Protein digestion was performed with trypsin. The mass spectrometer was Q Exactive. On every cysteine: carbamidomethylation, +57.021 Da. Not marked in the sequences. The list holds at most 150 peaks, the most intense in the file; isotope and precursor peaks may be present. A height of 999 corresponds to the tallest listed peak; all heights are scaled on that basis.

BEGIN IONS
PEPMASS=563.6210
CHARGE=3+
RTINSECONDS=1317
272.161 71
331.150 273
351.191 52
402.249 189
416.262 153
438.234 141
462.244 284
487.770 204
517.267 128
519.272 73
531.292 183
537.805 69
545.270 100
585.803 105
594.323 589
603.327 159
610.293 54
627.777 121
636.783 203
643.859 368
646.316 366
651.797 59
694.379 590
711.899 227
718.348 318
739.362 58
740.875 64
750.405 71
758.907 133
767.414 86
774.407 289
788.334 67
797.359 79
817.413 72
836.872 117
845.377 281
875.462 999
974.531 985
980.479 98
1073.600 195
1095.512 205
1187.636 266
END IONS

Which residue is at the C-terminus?
Arginine [R].

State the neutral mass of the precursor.
1687.841 Da, the result of (m/z minus 1.00728) times 3.

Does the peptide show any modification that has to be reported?
No.

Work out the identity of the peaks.
- y3, 416.262
- y7 2+, 438.234
- y8 2+, 487.770
- y4, 531.292
- y10-NH3 2+, 585.803
- y10 2+, 594.323
- y11 2+, 643.859
- y5, 646.316
- y12 2+, 694.379
- y13 2+, 758.907
- y6, 774.407
- b8-NH3, 797.359
- y7, 875.462
- y8, 974.531
- y9, 1073.600
- y10, 1187.636

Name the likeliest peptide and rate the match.
DGETVNVVTKDDIQR (prob. 99%)

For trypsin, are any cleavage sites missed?
Cleavage was missed after K10, for a total of 1.

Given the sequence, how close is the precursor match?
The m/z calculates to 563.6198, so the error is +2.1 ppm.

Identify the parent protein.
Inosine-5'-monophosphate dehydrogenase 1 (IMPDH, P47996), residues 203 to 217 (shared; other genes: 3).

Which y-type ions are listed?
y3, y4, y5, y6, y7, y8, y9, y10, y11, y12 and y13.